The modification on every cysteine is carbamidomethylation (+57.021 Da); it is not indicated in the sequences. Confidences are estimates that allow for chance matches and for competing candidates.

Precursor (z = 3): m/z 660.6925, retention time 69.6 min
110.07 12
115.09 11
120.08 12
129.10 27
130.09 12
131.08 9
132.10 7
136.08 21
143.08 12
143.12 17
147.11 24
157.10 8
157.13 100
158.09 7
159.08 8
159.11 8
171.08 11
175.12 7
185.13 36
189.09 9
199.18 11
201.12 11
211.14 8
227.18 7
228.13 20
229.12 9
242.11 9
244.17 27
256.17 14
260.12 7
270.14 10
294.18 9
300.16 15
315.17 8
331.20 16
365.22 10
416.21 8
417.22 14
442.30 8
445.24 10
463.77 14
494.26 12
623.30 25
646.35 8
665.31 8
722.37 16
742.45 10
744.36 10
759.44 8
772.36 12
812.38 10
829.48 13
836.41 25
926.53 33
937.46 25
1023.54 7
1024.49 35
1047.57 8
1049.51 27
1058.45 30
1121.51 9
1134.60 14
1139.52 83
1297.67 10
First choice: AALLSVQYSSTSSDKPVVK, probable, 90%
Modifications: none
Bond coverage: 7 of 18
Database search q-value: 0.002
Protein match: Hepatic and glial cell adhesion molecule (HEPACAM, A4FUY1)
Order not shown by the fragments: L4-Q7, S10-K15, P16-V18
Marked peaks:
y1	147.11
y4	442.30
y10	1047.57
y11	1134.60
y12	1297.67
b2	143.08
b3	256.17
y1-H2O	129.10
y1-NH3	130.09
a2	115.09
immonium Y	136.08

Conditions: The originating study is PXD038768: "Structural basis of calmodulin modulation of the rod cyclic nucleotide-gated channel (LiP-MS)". Species: Bos taurus. Sample details: material: rod outer segment membranes. The digesting enzyme was trypsin. Mass spectrometer: Orbitrap Exploris 480. Fragmentation method: HCD.